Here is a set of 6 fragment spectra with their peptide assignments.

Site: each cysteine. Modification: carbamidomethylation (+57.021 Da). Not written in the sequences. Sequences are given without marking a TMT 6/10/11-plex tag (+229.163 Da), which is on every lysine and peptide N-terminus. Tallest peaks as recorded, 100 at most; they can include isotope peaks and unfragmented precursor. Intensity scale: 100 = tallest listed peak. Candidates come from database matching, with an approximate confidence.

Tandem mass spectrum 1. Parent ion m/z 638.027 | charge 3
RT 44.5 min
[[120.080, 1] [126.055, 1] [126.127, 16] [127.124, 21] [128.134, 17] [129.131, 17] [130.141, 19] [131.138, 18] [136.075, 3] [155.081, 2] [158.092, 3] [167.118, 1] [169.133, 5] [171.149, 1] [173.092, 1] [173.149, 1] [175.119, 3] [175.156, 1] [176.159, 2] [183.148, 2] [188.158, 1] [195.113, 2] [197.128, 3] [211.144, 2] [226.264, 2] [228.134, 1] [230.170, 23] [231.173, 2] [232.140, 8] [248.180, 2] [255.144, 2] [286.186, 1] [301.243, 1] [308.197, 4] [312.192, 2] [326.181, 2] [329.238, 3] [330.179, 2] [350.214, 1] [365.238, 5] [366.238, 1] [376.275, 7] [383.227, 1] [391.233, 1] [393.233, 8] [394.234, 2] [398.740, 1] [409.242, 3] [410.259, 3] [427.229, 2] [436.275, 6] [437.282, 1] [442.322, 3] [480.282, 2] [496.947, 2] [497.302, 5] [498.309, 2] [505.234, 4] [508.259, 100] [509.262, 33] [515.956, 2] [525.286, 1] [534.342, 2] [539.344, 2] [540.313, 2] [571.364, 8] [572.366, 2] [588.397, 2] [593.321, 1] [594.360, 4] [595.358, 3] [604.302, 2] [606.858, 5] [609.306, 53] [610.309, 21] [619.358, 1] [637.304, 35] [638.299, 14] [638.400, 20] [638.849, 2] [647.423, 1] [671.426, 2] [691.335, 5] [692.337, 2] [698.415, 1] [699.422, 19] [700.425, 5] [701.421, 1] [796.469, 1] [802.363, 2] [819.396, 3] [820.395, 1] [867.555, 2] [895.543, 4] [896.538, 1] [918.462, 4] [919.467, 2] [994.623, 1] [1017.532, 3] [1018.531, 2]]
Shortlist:
1. VLEQPVVVQSVGTDGR - secure, 99%
Protein's organism: Homo sapiens
Fragment ions: reporter ion at 126.127 | reporter ion at 127.124 | reporter ion at 128.134 | reporter ion at 129.131 | reporter ion at 130.141 | reporter ion at 131.138 | y_1-NH3+ at 158.092 | y_1+ at 175.119 | intact tag at 230.170 | intact tag isotope at 231.173 | y_2+ at 232.140 | a_1+ at 301.243 | b_1+ at 329.238 | b_2+ at 442.322 | y_5+ at 505.234 | b_3+ at 571.364 | b_3+ isotope at 572.366 | y_6+ at 604.302 | a_4+ at 671.426 | y_7+ at 691.335 | y_7+ isotope at 692.337 | b_4+ at 699.422 | b_4+ isotope at 700.425 | b_5+ at 796.469 | y_8-NH3+ at 802.363 | y_8+ at 819.396 | y_8+ isotope at 820.395 | b_6+ at 895.543 | b_6+ isotope at 896.538 | y_9+ at 918.462 | y_9+ isotope at 919.467 | y_10+ at 1017.532 | y_10+ isotope at 1018.531

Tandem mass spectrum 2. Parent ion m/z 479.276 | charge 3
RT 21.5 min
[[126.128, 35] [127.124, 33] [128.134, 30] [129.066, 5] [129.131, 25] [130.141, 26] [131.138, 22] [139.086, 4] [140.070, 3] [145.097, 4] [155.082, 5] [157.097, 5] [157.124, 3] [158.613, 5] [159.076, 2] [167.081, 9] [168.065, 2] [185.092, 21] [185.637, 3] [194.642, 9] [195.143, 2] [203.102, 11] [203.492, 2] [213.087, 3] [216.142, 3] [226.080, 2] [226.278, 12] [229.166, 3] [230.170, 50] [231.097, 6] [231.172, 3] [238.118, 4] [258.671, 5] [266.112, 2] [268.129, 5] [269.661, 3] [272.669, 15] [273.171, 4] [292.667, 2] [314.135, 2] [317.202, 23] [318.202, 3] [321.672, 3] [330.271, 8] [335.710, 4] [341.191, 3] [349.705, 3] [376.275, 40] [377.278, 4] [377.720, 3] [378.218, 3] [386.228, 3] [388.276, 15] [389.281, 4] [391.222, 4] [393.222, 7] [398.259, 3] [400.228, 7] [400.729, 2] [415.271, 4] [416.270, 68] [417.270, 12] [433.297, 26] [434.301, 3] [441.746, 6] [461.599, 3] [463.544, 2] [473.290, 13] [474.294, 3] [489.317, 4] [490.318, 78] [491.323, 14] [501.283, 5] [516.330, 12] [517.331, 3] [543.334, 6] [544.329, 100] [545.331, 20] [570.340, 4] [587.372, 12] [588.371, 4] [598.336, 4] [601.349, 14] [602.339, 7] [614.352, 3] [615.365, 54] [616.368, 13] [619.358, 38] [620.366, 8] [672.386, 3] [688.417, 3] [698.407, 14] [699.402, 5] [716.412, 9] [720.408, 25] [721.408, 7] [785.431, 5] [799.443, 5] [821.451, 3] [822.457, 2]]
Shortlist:
1. SVQATTENK - secure, 99%
Protein's organism: Homo sapiens
Fragment ions: reporter ion at 126.128 | reporter ion at 127.124 | reporter ion at 128.134 | reporter ion at 129.131 | reporter ion at 130.141 | reporter ion at 131.138 | internal TT-H2O at 185.092 | internal TT at 203.102 | internal TE-H2O at 213.087 | intact tag at 230.170 | internal TE at 231.097 | intact tag isotope at 231.172 | b_1+ at 317.202 | b_1+ isotope at 318.202 | y_1+ at 376.275 | y_1+ isotope at 377.278 | a_2+ at 388.276 | a_2+ isotope at 389.281 | b_2-H2O+ at 398.259 | b_2+ at 416.270 | b_2+ isotope at 417.270 | y_2-NH3+ at 473.290 | y_2-NH3+ isotope at 474.294 | y_2+ at 490.318 | y_2+ isotope at 491.323 | a_3+ at 516.330 | a_3+ isotope at 517.331 | b_3+ at 544.329 | b_3+ isotope at 545.331 | a_4+ at 587.372 | a_4+ isotope at 588.371 | b_4-NH3+ at 598.336 | y_3-H2O+ at 601.349 | y_3-NH3+ at 602.339 | b_4+ at 615.365 | b_4+ isotope at 616.368 | y_3+ at 619.358 | y_3+ isotope at 620.366 | a_5+ at 688.417 | b_5-H2O+ at 698.407 | b_5+ at 716.412 | y_4+ at 720.408 | y_4+ isotope at 721.408 | b_6-H2O+ at 799.443 | y_5+ at 821.451 | y_5+ isotope at 822.457

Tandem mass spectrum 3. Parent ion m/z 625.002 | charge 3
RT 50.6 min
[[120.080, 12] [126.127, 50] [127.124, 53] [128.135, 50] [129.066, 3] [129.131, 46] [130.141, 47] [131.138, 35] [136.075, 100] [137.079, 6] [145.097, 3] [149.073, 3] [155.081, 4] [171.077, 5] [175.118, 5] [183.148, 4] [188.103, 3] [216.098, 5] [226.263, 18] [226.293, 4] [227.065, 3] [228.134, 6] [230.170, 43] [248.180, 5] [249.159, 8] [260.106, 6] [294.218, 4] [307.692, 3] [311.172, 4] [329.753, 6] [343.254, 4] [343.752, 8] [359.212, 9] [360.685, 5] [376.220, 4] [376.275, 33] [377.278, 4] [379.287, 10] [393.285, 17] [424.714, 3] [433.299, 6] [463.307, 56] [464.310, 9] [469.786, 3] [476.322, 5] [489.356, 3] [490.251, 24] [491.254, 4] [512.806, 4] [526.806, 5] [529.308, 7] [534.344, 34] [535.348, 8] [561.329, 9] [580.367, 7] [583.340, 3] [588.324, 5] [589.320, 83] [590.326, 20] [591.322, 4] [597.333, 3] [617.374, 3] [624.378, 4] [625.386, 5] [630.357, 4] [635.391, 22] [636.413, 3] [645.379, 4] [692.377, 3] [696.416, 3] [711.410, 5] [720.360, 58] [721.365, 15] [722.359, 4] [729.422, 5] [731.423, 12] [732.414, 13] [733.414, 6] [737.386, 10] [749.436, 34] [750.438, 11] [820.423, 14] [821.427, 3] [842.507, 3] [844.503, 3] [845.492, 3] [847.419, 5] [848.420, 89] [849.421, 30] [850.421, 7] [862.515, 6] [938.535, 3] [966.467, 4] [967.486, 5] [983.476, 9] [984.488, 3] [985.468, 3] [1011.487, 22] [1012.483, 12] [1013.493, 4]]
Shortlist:
1. EMVMQYINTASK - secure, 99%
Protein's organism: Homo sapiens
Fragment ions: reporter ion at 126.127 | reporter ion at 127.124 | reporter ion at 128.135 | reporter ion at 129.131 | reporter ion at 130.141 | reporter ion at 131.138 | immonium Y at 136.075 | immonium Y isotope at 137.079 | internal NT-CO at 188.103 | internal NT at 216.098 | internal IN at 228.134 | intact tag at 230.170 | internal MQ at 260.106 | b_1+ at 359.212 | y_1+ at 376.275 | y_1+ isotope at 377.278 | y_2+ at 463.307 | y_2+ isotope at 464.310 | b_2+ at 490.251 | b_2+ isotope at 491.254 | y_3+ at 534.344 | y_3+ isotope at 535.348 | a_3+ at 561.329 | b_3+ at 589.320 | b_3+ isotope at 590.326 | y_4-H2O+ at 617.374 | y_4+ at 635.391 | y_10++ at 692.377 | b_4+ at 720.360 | b_4+ isotope at 721.365 | y_5-H2O+ at 731.423 | y_5-NH3+ at 732.414 | y_5-NH3+ isotope at 733.414 | y_5+ at 749.436 | y_5+ isotope at 750.438 | a_5+ at 820.423 | a_5+ isotope at 821.427 | y_6-H2O+ at 844.503 | y_6-NH3+ at 845.492 | b_5+ at 848.420 | b_5+ isotope at 849.421 | b_5+ 2nd isotope at 850.421 | y_6+ at 862.515 | b_6+ at 1011.487 | b_6+ isotope at 1012.483 | b_6+ 2nd isotope at 1013.493

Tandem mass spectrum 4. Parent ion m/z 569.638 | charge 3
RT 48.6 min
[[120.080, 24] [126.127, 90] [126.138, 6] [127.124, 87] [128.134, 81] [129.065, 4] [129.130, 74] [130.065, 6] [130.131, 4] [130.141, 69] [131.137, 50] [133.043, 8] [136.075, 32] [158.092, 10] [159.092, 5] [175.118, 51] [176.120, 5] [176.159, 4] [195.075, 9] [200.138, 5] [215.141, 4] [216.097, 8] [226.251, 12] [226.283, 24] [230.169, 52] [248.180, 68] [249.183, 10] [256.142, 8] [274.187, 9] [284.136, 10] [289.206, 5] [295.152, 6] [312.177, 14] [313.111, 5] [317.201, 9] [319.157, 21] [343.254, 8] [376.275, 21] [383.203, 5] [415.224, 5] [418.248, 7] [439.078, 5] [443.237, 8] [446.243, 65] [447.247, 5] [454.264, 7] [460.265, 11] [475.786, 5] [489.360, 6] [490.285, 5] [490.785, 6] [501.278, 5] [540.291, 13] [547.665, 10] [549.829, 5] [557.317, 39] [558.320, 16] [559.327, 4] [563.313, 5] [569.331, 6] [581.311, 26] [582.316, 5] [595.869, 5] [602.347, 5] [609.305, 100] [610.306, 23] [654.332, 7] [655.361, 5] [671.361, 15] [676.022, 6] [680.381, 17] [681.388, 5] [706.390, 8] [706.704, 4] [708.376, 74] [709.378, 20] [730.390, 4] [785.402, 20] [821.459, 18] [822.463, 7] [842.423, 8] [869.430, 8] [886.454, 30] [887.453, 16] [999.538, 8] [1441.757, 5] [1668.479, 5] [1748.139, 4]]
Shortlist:
1. SEYVITNNPWVR - secure, 99%
Protein's organism: Homo sapiens
Fragment ions: reporter ion at 126.127 | reporter ion at 127.124 | reporter ion at 128.134 | reporter ion at 129.130 | reporter ion at 130.131 | reporter ion at 130.141 | reporter ion at 131.137 | immonium Y at 136.075 | y_1-NH3+ at 158.092 | immonium W at 159.092 | y_1+ at 175.118 | y_1+ isotope at 176.120 | internal IT at 215.141 | internal TN at 216.097 | intact tag at 230.169 | internal PW-CO at 256.142 | y_2+ at 274.187 | internal PW at 284.136 | a_1+ at 289.206 | b_1+ at 317.201 | a_2+ at 418.248 | y_3-NH3+ at 443.237 | b_2+ at 446.243 | b_2+ isotope at 447.247 | y_3+ at 460.265 | y_4-NH3+ at 540.291 | y_4+ at 557.317 | y_4+ isotope at 558.320 | y_4+ 2nd isotope at 559.327 | a_3+ at 581.311 | a_3+ isotope at 582.316 | b_3+ at 609.305 | b_3+ isotope at 610.306 | y_5-NH3+ at 654.332 | y_5+ at 671.361 | a_4+ at 680.381 | a_4+ isotope at 681.388 | b_4+ at 708.376 | b_4+ isotope at 709.378 | y_6+ at 785.402 | b_5+ at 821.459 | b_5+ isotope at 822.463 | y_7-NH3+ at 869.430 | y_7+ at 886.454 | y_7+ isotope at 887.453 | y_8+ at 999.538

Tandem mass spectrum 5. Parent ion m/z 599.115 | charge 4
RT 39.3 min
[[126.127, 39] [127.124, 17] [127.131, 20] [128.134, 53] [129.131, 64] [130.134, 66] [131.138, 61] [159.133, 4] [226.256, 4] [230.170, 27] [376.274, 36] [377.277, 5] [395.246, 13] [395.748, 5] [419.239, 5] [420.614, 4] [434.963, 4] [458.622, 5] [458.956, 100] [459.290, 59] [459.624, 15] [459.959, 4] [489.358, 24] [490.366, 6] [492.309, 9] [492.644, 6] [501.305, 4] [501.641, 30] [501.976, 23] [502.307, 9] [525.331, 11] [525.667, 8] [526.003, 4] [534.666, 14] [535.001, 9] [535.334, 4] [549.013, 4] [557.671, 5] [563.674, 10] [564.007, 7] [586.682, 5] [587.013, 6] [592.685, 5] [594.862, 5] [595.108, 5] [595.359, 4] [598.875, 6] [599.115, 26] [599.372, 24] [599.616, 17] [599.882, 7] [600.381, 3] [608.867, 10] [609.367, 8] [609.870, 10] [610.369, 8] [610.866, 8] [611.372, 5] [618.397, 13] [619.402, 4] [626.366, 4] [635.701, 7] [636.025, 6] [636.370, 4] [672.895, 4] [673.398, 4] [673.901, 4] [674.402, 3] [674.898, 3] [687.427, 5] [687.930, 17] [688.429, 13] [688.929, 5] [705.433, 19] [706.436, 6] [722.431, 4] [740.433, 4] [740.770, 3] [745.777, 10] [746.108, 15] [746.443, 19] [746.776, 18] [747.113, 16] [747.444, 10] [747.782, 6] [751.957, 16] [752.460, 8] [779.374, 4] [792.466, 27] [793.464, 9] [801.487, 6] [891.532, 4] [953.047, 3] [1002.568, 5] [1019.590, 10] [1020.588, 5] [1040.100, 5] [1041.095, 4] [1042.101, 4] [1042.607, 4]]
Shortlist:
1. SKDKLDQVSSEIK - secure, 99%
Protein's organism: Homo sapiens
Fragment ions: reporter ion at 126.127 | reporter ion at 127.124 | reporter ion at 127.131 | reporter ion at 128.134 | reporter ion at 129.131 | reporter ion at 130.134 | reporter ion at 131.138 | intact tag at 230.170 | y_1+ at 376.274 | y_1+ isotope at 377.277 | b_3++ at 395.246 | b_3++ isotope at 395.748 | b_5+++ at 420.614 | b_6+++ at 458.956 | b_6+++ isotope at 459.290 | b_6+++ 2nd isotope at 459.624 | b_6+++ 3rd isotope at 459.959 | y_2+ at 489.358 | y_2+ isotope at 490.366 | b_7+++ at 501.641 | b_7+++ isotope at 501.976 | b_7+++ 2nd isotope at 502.307 | b_8+++ at 534.666 | b_8+++ isotope at 535.001 | b_8+++ 2nd isotope at 535.334 | b_9+++ at 563.674 | b_9+++ isotope at 564.007 | b_10+++ at 592.685 | precursor-NH3++++ at 594.862 | precursor-NH3++++ isotope at 595.108 | precursor-NH3++++ 2nd isotope at 595.359 | precursor++++ at 599.115 | y_3+ at 618.397 | y_3+ isotope at 619.402 | b_11+++ at 635.701 | y_4-H2O+ at 687.427 | b_6++ at 687.930 | b_6++ isotope at 688.429 | b_6++ 2nd isotope at 688.929 | y_4+ at 705.433 | y_4+ isotope at 706.436 | b_7++ at 751.957 | b_7++ isotope at 752.460 | y_5+ at 792.466 | y_5+ isotope at 793.464 | b_8++ at 801.487 | y_6+ at 891.532 | b_11++ at 953.047 | y_7-NH3+ at 1002.568 | y_7+ at 1019.590 | y_7+ isotope at 1020.588

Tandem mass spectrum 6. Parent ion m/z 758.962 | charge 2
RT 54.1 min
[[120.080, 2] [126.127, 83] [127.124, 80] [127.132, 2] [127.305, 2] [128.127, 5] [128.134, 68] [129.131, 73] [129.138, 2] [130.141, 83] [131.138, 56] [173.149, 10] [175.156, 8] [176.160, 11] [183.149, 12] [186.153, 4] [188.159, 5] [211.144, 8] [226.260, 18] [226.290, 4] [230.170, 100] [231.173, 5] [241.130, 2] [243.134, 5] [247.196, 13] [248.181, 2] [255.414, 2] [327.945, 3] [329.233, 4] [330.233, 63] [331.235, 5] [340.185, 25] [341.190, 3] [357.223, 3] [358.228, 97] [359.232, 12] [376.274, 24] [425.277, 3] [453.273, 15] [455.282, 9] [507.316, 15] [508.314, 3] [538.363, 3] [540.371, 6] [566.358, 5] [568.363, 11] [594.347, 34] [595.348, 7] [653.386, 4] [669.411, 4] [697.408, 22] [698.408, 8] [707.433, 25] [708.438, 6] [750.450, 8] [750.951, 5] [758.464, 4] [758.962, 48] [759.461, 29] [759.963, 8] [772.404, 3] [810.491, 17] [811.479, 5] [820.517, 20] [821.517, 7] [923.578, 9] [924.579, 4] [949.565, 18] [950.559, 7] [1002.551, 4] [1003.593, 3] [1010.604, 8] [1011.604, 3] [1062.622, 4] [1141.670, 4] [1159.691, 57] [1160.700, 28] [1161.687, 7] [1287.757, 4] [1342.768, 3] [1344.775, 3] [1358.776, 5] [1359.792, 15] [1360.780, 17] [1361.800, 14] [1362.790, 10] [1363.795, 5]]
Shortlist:
1. QPIELLSMK - secure, 99%
Protein's organism: Homo sapiens
Fragment ions: reporter ion at 126.127 | reporter ion at 127.124 | reporter ion at 127.132 | reporter ion at 128.127 | reporter ion at 128.134 | reporter ion at 129.131 | reporter ion at 129.138 | reporter ion at 130.141 | reporter ion at 131.138 | internal PI-CO at 183.149 | internal PI at 211.144 | intact tag at 230.170 | intact tag isotope at 231.173 | internal IE at 243.134 | a_1+ at 330.233 | a_1+ isotope at 331.235 | internal PIE at 340.185 | internal PIE isotope at 341.190 | b_1+ at 358.228 | b_1+ isotope at 359.232 | y_1+ at 376.274 | internal PIEL at 453.273 | b_2+ at 455.282 | y_2+ at 507.316 | a_3+ at 540.371 | internal PIELL at 566.358 | b_3+ at 568.363 | y_3+ at 594.347 | y_3+ isotope at 595.348 | internal PIELLS at 653.386 | a_4+ at 669.411 | b_4+ at 697.408 | b_4+ isotope at 698.408 | y_4+ at 707.433 | y_4+ isotope at 708.438 | precursor-NH3++ at 750.450 | precursor-NH3++ isotope at 750.951 | precursor++ at 758.962 | precursor++ isotope at 759.461 | precursor++ 2nd isotope at 759.963 | b_5+ at 810.491 | y_5+ at 820.517 | y_5+ isotope at 821.517 | b_6+ at 923.578 | b_6+ isotope at 924.579 | y_6+ at 949.565 | b_7+ at 1010.604 | b_7+ isotope at 1011.604 | y_8+ at 1159.691 | y_8+ isotope at 1160.700

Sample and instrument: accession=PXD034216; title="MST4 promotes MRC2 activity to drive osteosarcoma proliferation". This sample is of Homo sapiens origin. Cleaved with trypsin. The instrument in this experiment was Orbitrap Fusion; ions were fragmented by HCD.